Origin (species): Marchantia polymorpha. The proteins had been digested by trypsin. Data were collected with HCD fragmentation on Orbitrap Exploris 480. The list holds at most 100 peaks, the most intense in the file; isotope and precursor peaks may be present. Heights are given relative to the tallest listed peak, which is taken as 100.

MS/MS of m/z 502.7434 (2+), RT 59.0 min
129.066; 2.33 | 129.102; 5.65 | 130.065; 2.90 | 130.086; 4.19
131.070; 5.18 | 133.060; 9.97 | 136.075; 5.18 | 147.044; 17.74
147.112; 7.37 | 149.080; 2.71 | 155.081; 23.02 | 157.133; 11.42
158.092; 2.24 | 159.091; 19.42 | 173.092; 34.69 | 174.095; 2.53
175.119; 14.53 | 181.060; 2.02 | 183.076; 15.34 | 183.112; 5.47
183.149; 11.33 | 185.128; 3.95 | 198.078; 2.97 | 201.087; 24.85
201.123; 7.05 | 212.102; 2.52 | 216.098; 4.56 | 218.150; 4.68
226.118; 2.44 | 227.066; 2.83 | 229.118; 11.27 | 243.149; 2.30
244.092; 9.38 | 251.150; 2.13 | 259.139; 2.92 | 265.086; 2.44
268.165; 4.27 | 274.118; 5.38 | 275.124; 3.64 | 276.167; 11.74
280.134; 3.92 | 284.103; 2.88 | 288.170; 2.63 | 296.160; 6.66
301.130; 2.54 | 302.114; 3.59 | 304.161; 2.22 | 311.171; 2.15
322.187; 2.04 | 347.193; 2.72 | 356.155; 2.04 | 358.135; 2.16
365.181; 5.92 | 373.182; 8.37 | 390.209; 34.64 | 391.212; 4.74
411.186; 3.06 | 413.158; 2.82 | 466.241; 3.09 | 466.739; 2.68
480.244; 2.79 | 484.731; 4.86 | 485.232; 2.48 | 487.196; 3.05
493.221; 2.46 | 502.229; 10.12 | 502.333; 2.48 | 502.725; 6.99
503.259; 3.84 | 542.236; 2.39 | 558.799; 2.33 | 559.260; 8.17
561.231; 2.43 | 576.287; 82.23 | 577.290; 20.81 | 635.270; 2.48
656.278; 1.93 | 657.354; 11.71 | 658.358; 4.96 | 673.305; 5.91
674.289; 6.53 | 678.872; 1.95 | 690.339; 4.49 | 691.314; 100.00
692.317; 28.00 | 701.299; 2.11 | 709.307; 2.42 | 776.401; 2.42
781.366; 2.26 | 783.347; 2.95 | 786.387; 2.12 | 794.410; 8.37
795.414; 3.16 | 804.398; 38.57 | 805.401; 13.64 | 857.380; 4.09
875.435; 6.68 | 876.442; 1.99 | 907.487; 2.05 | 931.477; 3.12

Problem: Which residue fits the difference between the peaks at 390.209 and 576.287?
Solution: Gap 186.078: tryptophan (W), residue mass 186.079.

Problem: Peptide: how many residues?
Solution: 8 residues long.

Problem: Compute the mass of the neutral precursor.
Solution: Using (m/z − 1.00728) × 2, the mass is 1003.472 Da.

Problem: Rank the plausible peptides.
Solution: EALDWNTR (99%)

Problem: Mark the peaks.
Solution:
ion	m/z
y1	175.119
y2	276.167
y3	390.209
y4	576.287
y5	691.314
y6	804.398
y7	875.435
b2	201.087
y1-NH3	158.092
y2-NH3	259.139
y3-NH3	373.182
y4-NH3	559.260
y4-NH3^2+	280.134
y5-H2O	673.305
y5-NH3	674.289
y6-H2O	786.387
b2-H2O	183.076
b3-H2O	296.160
b4-H2O	411.186
a2	173.092
internal-AL-CO	157.133
internal-AL	185.128
internal-LD-CO	201.123
internal-NT	216.098
internal-LD	229.118
internal-DW-CO	274.118
internal-WN	301.130
internal-DW	302.114
W immonium	159.091
a2 isotope	174.095
y3 isotope	391.212
y4 isotope	577.290
y5 isotope	692.317
y6 isotope	805.401
y7 isotope	876.442

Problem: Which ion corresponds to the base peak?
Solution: The identity of the m/z 691.314 peak is y5: the last 5 residues (DWNTR), charge 1+.